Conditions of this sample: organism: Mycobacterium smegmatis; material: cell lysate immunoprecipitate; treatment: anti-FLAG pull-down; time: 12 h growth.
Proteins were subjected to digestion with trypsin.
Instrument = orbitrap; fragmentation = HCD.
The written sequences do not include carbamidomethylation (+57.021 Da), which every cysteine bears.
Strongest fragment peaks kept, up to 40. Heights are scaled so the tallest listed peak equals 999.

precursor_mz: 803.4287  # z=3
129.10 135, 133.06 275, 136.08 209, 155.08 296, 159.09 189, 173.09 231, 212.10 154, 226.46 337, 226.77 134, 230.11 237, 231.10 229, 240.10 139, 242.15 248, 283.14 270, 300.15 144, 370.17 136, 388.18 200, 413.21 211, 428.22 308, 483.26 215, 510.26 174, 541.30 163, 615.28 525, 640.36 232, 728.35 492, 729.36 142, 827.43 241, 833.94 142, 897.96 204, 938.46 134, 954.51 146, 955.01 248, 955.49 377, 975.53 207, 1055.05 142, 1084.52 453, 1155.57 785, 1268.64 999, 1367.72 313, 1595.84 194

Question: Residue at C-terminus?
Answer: Lysine (K)

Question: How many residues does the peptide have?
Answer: Its length is 22 residues.

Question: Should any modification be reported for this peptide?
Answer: No, none.

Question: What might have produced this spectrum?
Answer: ATQSLLQADLVLAEQVISDHEK
How sure: confident

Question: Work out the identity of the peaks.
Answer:
413.21 → y3
615.28 → y5
728.35 → y6
827.43 → y7
955.49 → y8
1084.52 → y9
1155.57 → y10
1268.64 → y11
1367.72 → y12
1595.84 → y14
833.94 → y15++
897.96 → y16++
954.51 → y17++
173.09 → b2
388.18 → b4
129.10 → y1-H2O
938.46 → y8-NH3
155.08 → b2-H2O
283.14 → b3-H2O
370.17 → b4-H2O
483.26 → b5-H2O
212.10 → internal TQ-H2O
230.11 → internal TQ
242.15 → internal LQ
300.15 → internal ADL
428.22 → internal LQAD
955.01 → y17++ 13C

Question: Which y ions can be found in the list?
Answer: y3, y5, y6, y7, y8, y9, y10, y11, y12, y14, y15, y16 and y17.

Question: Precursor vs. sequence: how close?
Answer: Taking 803.4271 as the calculated m/z, the error equals +2.0 ppm.